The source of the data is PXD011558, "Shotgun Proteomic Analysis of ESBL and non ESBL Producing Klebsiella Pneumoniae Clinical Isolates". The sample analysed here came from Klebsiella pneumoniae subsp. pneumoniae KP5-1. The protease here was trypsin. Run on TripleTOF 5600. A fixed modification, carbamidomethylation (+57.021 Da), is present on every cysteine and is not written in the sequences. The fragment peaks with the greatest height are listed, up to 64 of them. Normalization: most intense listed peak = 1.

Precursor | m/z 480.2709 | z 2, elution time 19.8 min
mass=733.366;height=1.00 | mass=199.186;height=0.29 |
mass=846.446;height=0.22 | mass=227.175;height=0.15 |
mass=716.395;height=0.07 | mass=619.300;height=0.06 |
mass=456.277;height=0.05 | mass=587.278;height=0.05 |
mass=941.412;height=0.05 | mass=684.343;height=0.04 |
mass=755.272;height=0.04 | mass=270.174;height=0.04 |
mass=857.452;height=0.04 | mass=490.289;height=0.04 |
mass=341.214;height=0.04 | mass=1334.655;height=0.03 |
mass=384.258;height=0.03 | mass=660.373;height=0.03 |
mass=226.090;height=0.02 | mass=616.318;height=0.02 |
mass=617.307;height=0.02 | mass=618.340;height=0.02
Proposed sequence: IINELTEK (confidence 99%)
Modified residues: none
Elemental formula: C42H74N10O15
Calculated monoisotopic mass: 958.5335 Da
Precursor error: -6.5 ppm
Matched intensity: 74%
Bonds covered: 4 of 7
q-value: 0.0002
Peak assignments:
ion	m/z
y4	490.289
y6	733.366
y7	846.446
b2	227.175
b3	341.214
a2	199.186